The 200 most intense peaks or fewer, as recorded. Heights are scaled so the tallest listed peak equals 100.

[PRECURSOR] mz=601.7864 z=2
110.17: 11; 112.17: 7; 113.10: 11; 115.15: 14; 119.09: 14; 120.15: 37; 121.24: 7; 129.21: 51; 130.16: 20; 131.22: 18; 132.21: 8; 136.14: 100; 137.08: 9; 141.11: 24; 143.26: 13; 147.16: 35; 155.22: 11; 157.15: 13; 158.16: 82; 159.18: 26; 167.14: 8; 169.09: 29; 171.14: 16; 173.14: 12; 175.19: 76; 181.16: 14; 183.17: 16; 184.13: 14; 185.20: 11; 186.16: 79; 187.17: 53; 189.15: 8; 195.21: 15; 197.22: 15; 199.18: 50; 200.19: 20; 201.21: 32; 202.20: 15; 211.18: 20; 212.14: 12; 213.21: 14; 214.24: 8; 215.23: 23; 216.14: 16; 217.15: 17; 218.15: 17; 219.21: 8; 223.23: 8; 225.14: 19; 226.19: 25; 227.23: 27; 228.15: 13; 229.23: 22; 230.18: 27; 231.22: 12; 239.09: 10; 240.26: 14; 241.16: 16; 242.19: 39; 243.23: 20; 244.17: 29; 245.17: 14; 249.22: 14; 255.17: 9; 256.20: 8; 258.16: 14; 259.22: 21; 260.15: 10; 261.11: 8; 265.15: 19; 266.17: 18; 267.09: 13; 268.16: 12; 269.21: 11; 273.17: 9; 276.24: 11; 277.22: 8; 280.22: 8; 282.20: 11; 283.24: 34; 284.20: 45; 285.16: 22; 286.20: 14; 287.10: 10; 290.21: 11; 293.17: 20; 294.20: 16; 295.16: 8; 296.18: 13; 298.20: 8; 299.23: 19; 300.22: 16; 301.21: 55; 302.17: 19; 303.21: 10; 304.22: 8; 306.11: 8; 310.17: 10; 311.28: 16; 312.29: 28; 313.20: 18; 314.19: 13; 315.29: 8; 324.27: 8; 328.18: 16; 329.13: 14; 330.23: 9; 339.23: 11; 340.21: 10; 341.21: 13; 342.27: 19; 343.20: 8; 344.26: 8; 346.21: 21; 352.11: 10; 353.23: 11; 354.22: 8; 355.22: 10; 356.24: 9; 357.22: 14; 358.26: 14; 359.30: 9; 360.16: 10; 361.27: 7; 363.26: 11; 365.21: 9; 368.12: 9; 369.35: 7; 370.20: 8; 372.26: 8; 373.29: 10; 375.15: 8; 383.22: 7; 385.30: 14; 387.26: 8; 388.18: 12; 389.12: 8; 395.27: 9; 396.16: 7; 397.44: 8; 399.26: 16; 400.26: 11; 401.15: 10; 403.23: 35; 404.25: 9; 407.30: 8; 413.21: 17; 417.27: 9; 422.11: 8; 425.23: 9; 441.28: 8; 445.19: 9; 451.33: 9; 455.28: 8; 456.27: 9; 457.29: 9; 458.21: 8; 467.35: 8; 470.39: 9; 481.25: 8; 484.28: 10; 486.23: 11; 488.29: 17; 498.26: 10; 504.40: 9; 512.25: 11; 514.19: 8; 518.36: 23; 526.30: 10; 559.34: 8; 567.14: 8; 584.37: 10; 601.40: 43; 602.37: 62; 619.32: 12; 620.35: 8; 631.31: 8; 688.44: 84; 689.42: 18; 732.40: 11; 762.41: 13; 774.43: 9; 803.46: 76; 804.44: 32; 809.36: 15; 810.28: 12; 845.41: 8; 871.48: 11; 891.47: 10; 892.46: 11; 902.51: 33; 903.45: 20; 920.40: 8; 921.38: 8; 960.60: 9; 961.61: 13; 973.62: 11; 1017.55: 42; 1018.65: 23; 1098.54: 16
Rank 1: NADVDGLDLDR
Conf.: 99%
PTMs: none
Cleavages seen: 9 of 10
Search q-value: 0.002
Precursor neutral mass: 1201.558 Da
Assignments:
688.44,y6
158.16,a2
186.16,b2
803.46,y7
175.19,y1
301.21,b3
284.20,b3-NH3
1017.55,y9
403.23,y3
283.24,b3-H2O
902.51,y8
804.44,y7 13C
169.09,b2-NH3
518.36,y4
1018.65,y9 13C
903.45,y8 13C
689.42,y6 13C
157.15,y1-H2O
400.26,b4
290.21,y2
498.26,b5-NH3
404.25,y3 13C
273.17,a3 or y2-NH3
631.31,y5
372.26,a4
383.22,b4-NH3

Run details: The analysed material came from Apis mellifera. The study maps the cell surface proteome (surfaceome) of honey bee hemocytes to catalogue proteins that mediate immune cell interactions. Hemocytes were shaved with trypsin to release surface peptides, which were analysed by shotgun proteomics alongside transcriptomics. Conditions of this sample: material: hemocytes; extract: cell-surface tryptic shaving peptides. Proteins were subjected to digestion with trypsin. MS2 spectra: HCD, acquired on Orbitrap Exploris 240. Low-resolution MS/MS; allow 0.5 m/z on fragment masses.